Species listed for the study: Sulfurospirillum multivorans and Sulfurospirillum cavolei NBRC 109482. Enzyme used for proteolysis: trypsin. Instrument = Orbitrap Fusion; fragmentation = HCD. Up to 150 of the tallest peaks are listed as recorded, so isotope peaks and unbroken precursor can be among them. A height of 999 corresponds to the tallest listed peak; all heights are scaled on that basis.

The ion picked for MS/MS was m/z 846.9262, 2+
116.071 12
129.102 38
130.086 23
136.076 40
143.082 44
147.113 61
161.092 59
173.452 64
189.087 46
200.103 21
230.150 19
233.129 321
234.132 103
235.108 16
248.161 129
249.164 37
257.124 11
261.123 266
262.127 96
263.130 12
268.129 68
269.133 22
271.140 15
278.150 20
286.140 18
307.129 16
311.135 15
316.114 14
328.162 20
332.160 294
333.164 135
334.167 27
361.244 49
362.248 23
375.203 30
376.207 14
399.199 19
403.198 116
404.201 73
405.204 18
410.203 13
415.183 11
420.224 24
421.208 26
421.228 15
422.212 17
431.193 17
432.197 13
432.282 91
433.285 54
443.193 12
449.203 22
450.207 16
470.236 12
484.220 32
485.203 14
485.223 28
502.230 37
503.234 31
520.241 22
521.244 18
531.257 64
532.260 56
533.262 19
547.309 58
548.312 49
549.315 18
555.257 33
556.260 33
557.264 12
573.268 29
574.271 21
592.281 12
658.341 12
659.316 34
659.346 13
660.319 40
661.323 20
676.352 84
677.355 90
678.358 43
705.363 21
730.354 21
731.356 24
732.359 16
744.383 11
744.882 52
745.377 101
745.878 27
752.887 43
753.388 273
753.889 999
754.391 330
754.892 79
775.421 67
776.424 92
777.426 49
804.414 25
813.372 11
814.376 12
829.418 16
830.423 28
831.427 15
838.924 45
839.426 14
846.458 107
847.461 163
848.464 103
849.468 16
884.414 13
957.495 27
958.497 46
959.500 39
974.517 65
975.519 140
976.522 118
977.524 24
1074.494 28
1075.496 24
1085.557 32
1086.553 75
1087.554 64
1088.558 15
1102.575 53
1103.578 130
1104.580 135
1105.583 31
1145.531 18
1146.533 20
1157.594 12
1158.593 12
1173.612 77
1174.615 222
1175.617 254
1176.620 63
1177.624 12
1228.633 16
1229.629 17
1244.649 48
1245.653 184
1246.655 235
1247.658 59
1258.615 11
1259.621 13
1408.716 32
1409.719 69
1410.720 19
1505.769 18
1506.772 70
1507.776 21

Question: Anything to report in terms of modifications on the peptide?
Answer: The answer is no.

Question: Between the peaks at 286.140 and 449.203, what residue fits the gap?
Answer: The distance between the peaks is 163.063, which fits the residue mass of tyrosine (Y), 163.063.

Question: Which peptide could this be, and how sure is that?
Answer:
* STPYAAQQAVEDALTK (99%)

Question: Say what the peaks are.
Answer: 147.113 (y1) | 248.161 (y2) | 361.244 (y3) | 432.282 (y4) | 547.309 (y5) | 676.352 (y6) | 775.421 (y7) | 974.517 (y9) | 1102.575 (y10) | 1173.612 (y11) | 1244.649 (y12) | 752.887 (y14(2+)) | 189.087 (b2) | 286.140 (b3) | 449.203 (b4) | 520.241 (b5) | 1146.533 (b11) | 129.102 (y1-H2O) | 130.086 (y1-NH3) | 230.150 (y2-H2O) | 658.341 (y6-H2O) | 957.495 (y9-NH3) | 1085.557 (y10-NH3) | 268.129 (b3-H2O) | 431.193 (b4-H2O) | 502.230 (b5-H2O) | 573.268 (b6-H2O) | 161.092 (a2) | 421.208 (a4) | 271.140 (internal AAQ) | 316.114 (internal EDA) | 328.162 (internal AQQ) | 332.160 (internal PYA) | 399.199 (internal AAQQ) | 403.198 (internal PYAA) | 415.183 (internal AVED) | 531.257 (internal PYAAQ) | 659.316 (internal PYAAQQ) | 136.076 (imm(Y)) | 249.164 (y2 13C) | 269.133 (b3-H2O 13C) | 333.164 (internal PYA 13C) | 334.167 (internal PYA 13C2) | 362.248 (y3 13C) | 433.285 (y4 13C) | 574.271 (b6-H2O 13C)

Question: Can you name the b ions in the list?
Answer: b2, b3, b4, b5 and b11.